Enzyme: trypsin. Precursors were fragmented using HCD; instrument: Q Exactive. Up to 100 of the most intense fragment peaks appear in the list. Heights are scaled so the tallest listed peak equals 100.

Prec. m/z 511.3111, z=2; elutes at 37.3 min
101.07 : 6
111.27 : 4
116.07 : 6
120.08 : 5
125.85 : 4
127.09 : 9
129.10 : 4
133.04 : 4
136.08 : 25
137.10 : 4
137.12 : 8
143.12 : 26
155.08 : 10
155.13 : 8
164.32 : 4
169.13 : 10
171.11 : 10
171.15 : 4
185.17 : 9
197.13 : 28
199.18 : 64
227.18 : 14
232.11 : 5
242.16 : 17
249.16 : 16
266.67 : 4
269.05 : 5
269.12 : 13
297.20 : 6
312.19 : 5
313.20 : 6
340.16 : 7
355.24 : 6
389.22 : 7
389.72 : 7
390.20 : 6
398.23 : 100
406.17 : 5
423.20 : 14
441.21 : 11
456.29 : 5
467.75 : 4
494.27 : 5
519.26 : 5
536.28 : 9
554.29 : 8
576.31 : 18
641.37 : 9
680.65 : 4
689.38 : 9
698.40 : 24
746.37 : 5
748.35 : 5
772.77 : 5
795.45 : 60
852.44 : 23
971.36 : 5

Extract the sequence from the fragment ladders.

Converting the precursor at m/z 511.3111 (2+) to neutral mass gives 1020.608 Da.

The y ladder begins at 19.018 (water plus a proton) and is read from the C-terminus:
y1 155.13: +136.11 = K(+8.01)
y2 242.16: +87.03 = S
y3 355.24: +113.08 = L/I
y4 456.29: +101.05 = T
y6 641.37: +185.08 = a gap consistent with A + N, or G + Q
y7 698.40: +57.03 = G
y8 795.45: +97.05 = P
Subtracting the last y ion from MH+: 226.16 = a mass that would fit L/I + L/I

These singly charged ions give only part of the sequence: [226.16 Da]PG[185.08 Da]TLSK[+8.0142]. Leu and Ile weigh the same, so both are written L.

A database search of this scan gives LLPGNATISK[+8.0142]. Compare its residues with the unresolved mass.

LL accounts for the 226.16 gap (calc. 226.168).
NA accounts for the 185.08 gap (calc. 185.080).
The whole peptide comes to 1020.606 Da, against 1020.608 measured.

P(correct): 99%
Matched peaks: 155.13 y1, 242.16 y2, 355.24 y3, 456.29 y4, 641.37 y6, 698.40 y7, 795.45 y8, 398.23 y8++, 227.18 b2, 137.12 y1-H2O, 389.22 y8-H2O++, 389.72 y8-NH3++, 199.18 a2, 127.09 internal PG-CO, 155.08 internal PG, 269.12 internal PGN, 340.16 internal PGNA, 441.21 internal PGNAT, 554.29 internal PGNATI